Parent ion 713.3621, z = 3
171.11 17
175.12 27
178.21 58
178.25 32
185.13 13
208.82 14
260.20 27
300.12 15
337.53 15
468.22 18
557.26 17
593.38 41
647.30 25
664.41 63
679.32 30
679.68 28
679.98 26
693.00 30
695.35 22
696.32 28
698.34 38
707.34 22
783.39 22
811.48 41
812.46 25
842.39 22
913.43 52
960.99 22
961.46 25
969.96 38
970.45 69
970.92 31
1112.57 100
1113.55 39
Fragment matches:
ion	m/z
b2	185.13
y2	260.20
y5	593.38
y6	664.41
y7	811.48
b8	842.39
b9	913.43
y10	1112.57
Best match: LAQEVEGDALGDEFAGYILK
How sure: 0.90
Modifications: none
Molecular formula: C96H148N22O33
Bond coverage: 8 of 19

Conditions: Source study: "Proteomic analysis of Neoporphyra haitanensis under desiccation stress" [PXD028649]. Taxonomy: Pyropia haitanensis. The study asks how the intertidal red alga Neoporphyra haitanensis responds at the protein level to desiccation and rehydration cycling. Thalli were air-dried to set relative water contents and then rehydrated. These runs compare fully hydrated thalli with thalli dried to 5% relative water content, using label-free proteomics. Recorded for this sample: material: thalli; treatment: hydrated (control). The proteins underwent trypsin digestion. MS/MS on Orbitrap Fusion Lumos, fragmentation by HCD.